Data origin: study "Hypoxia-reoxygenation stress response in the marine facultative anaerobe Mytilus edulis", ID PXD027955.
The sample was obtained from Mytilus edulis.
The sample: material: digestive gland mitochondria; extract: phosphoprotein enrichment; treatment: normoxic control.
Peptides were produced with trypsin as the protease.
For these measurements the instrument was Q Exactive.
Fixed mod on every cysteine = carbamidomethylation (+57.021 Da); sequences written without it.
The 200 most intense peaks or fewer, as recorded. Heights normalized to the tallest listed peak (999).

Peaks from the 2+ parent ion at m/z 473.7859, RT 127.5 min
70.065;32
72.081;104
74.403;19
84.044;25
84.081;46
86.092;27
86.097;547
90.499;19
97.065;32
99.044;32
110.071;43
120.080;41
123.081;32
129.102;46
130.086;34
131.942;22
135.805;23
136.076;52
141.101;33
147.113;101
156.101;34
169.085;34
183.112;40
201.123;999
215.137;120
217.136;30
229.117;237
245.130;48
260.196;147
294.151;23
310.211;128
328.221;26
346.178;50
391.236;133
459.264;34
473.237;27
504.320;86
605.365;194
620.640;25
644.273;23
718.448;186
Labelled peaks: 147.113 [y1] | 260.196 [y2] | 391.236 [y3] | 504.320 [y4] | 605.365 [y5] | 718.448 [y6] | 229.117 [b2] | 129.102 [y1-H2O] | 130.086 [y1-NH3] | 201.123 [a2] | 215.137 [int. LT] | 217.136 [int. IM-CO] | 245.130 [int. IM] | 310.211 [int. LLT-H2O] | 328.221 [int. LLT] | 346.178 [int. TIM] | 459.264 [int. LTIM] | 84.081 [Imm-K-NH3] | 86.097 [Imm-L/I]
What it could be:
- DLLTIMLK [0.99]
Intensity explained: 81% | Bonds covered: 6 of 7 | Protein match: CAPNN (MEDL_14116, A0A8S3QR75) | Protein's organism: Mytilus edulis | Stretches of unproven order: D1-L2